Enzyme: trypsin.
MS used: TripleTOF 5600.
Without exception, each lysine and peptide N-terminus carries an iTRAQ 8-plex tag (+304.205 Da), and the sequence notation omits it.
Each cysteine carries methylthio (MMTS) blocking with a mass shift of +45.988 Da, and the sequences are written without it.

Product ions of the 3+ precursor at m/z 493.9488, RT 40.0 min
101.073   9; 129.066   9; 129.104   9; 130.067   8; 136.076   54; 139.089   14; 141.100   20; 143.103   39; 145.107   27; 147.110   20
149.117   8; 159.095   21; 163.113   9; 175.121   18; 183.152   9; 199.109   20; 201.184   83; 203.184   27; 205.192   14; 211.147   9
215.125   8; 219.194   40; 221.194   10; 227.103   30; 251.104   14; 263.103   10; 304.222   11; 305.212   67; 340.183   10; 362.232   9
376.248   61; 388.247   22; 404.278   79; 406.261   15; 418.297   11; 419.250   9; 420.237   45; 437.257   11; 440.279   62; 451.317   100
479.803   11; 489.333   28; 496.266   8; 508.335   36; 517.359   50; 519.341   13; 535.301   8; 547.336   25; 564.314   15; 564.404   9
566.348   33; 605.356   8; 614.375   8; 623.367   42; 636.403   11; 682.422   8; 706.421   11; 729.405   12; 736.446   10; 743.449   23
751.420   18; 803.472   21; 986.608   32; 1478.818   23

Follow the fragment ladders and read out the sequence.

The precursor m/z of 493.9488 at charge 3+ translates to a neutral mass of 1478.825 Da.

y series, C-terminal residue first, counted from water plus a proton (19.018):
y1 451.317: +432.299 = K(+304.21)
y2 566.348: +115.031 = D
y3 729.405: +163.057 = Y
From the last y ion up to MH+: 750.43 = an unassigned stretch

Reading from the N-terminal end, the b series starts at a proton (1.007):
b1 376.248: +375.241 = A with the terminal +304.21
b2 489.333: +113.085 = L/I
b3 636.403: +147.070 = F
b4 751.420: +115.017 = D
The gap from the last b ion to the whole peptide (MH+, less water) is 710.40, which corresponds to an unassigned stretch

The matching peptide is ALFDYDK; 1478.823 Da is its calculated mass. These steps cannot tell L from I.

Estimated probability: 98%
Peaks accounted for: {"y1+": 451.317, "y2+": 566.348, "y3+": 729.405, "b1+": 376.248, "b2+": 489.333, "b3+": 636.403, "b4+": 751.420, "imm Y": 136.076, "cleaved tag": 305.212}